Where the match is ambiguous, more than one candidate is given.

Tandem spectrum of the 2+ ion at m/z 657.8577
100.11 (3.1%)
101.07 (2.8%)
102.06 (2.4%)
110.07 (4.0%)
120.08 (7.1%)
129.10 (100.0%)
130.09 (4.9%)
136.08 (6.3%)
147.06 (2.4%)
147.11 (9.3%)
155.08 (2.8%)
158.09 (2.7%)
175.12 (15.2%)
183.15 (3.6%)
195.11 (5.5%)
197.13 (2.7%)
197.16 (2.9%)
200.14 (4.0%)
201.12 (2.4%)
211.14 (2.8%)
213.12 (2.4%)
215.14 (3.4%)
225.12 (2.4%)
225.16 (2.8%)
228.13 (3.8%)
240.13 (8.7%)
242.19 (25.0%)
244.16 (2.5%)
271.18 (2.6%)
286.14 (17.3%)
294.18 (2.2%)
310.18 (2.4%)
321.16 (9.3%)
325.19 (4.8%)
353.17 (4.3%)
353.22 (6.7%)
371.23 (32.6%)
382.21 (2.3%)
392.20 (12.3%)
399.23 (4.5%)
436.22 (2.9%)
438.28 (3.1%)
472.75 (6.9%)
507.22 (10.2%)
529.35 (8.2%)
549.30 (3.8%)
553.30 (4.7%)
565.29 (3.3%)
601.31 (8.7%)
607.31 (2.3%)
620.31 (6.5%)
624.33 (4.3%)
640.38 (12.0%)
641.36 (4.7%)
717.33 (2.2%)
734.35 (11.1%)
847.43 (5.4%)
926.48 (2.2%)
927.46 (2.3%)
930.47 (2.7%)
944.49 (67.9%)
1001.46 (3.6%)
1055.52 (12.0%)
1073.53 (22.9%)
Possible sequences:
1. LKEPLNLDAC[Propionamide]K: 0.90
Modifications: propionamide on C10
Chemical formula: C57H99N15O18S
Theoretical neutral mass: 1313.7013 Da
Precursor error: -0.4 ppm
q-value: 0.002
Protein's organism: Mus musculus
Stretches of unproven order: none
Fragment ions:
100.11 (3.1%) "?"
101.07 (2.8%) "?"
102.06 (2.4%) "immonium E"
110.07 (4.0%) "?"
120.08 (7.1%) "?"
129.10 (100.0%) "y1-H2O"
130.09 (4.9%) "y1-NH3"
136.08 (6.3%) "?"
147.06 (2.4%) "?"
147.11 (9.3%) "y1"
155.08 (2.8%) "?"
158.09 (2.7%) "?"
175.12 (15.2%) "?"
183.15 (3.6%) "internal PL-CO"
195.11 (5.5%) "?"
197.13 (2.7%) "?"
197.16 (2.9%) "?"
200.14 (4.0%) "internal LN-CO"
201.12 (2.4%) "?"
211.14 (2.8%) "internal PL"
213.12 (2.4%) "?"
215.14 (3.4%) "?"
225.12 (2.4%) "?"
225.16 (2.8%) "b2-NH3"
228.13 (3.8%) "internal LN"
240.13 (8.7%) "?"
242.19 (25.0%) "b2"
244.16 (2.5%) "?"
271.18 (2.6%) "?"
286.14 (17.3%) "?"
294.18 (2.2%) "?"
310.18 (2.4%) "?"
321.16 (9.3%) "y2"
325.19 (4.8%) "internal PLN"
353.17 (4.3%) "?"
353.22 (6.7%) "?"
371.23 (32.6%) "b3"
382.21 (2.3%) "?"
392.20 (12.3%) "y3"
399.23 (4.5%) "?"
436.22 (2.9%) "?"
438.28 (3.1%) "?"
472.75 (6.9%) "y8 2+"
507.22 (10.2%) "y4"
529.35 (8.2%) "?"
549.30 (3.8%) "?"
553.30 (4.7%) "internal PLNLD"
565.29 (3.3%) "?"
601.31 (8.7%) "y10 2+"
607.31 (2.3%) "?"
620.31 (6.5%) "y5"
624.33 (4.3%) "internal PLNLDA"
640.38 (12.0%) "?"
641.36 (4.7%) "?"
717.33 (2.2%) "y6-NH3"
734.35 (11.1%) "y6"
847.43 (5.4%) "y7"
926.48 (2.2%) "y8-H2O"
927.46 (2.3%) "y8-NH3"
930.47 (2.7%) "?"
944.49 (67.9%) "y8"
1001.46 (3.6%) "?"
1055.52 (12.0%) "y9-H2O"
1073.53 (22.9%) "y9"

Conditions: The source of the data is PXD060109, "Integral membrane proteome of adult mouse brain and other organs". The specimen is from Mus musculus. Sample details: genotype: wild type; material: bladder; extract: integral membrane fraction (carbonate-extracted); time: adult. Protein digestion was performed with trypsin.